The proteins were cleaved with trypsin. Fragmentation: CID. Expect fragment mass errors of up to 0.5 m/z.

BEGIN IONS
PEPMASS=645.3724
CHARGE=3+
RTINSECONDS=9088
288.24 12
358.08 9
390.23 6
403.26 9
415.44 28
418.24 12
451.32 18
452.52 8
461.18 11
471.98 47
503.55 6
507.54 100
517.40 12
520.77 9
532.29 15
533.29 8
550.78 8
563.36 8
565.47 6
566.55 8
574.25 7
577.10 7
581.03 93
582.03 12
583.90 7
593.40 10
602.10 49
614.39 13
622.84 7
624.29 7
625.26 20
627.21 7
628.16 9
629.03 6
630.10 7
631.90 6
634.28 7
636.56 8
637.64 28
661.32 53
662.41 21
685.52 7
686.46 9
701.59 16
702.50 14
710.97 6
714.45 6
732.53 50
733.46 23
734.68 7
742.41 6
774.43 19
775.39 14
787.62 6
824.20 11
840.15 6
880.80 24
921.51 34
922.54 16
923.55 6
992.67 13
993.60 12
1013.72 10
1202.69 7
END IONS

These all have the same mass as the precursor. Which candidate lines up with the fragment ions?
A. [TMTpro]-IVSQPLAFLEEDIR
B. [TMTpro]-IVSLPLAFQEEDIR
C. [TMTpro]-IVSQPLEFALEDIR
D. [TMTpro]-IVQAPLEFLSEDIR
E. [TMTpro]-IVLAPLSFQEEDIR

It's A: [TMTpro]-IVSQPLAFLEEDIR. The number of matched b and y ions is 14 for A, 6 for B, 9 for C, 7 for D and 8 for E.

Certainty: secure
Labelled peaks:
y2 288.24
y3 403.26
b5^2+ 415.44
b1 418.24
y7^2+ 461.18
b6^2+ 471.98
b7^2+ 507.54
b2 517.40
y4 532.29
b8^2+ 581.03
y10^2+ 602.10
b9^2+ 637.64
y5 661.32
y5 M+1 662.41
b4-H2O 714.45
b4 732.53
b4 M+1 733.46
y6 774.43
b12^2+ 824.20
b13^2+ 880.80
y7 921.51
y7 M+1 922.54
y8 992.67
b7 1013.72
y10 1202.69